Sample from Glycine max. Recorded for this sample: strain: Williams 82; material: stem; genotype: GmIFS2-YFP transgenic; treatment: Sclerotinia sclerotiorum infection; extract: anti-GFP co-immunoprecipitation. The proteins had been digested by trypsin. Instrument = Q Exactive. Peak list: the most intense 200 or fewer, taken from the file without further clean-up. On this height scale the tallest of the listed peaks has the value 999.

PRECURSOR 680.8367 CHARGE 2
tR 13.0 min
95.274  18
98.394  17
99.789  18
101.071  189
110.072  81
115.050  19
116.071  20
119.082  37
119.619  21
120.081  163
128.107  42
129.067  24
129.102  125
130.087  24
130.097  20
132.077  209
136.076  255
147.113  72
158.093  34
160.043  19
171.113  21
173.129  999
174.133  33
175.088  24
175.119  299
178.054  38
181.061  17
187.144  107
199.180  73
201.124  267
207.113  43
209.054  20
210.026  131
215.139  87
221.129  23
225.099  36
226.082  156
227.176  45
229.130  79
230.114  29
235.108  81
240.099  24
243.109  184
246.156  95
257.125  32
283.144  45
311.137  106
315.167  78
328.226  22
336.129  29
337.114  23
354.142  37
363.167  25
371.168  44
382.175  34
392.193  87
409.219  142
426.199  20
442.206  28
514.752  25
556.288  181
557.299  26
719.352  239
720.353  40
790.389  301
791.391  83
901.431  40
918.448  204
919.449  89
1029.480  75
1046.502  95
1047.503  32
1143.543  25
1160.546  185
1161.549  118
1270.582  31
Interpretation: TVNQQAYFYAR
Estimated confidence: 99%
Modified residues: none
Elemental formula: C62H89N17O18
Calculated monoisotopic mass: 1359.6571 Da
Precursor error: +1.2 ppm
Explained intensity: 73%
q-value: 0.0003
Precursor neutral mass: 1359.659 Da
Residues whose order the peaks leave open: T1-V2
Labelled peaks:
175.119	y1
246.156	y2
409.219	y3
556.288	y4
719.352	y5
790.389	y6
918.448	y7
1046.502	y8
1160.546	y9
201.124	b2
315.167	b3
158.093	y1-NH3
229.130	y2-NH3
392.193	y3-NH3
1029.480	y8-NH3
426.199	b4-NH3
173.129	a2
207.113	internal-AY-CO
235.108	internal-AY
243.109	internal-NQ
257.125	internal-QQ
283.144	internal-YF-CO
311.137	internal-YF
363.167	internal-QAY
371.168	internal-NQQ
382.175	internal-AYF
442.206	internal-NQQA
101.071	imm Q
120.081	imm F
136.076	imm Y
174.133	a2 M+1
720.353	y5 M+1
791.391	y6 M+1
919.449	y7 M+1
1047.503	y8 M+1
1161.549	y9 M+1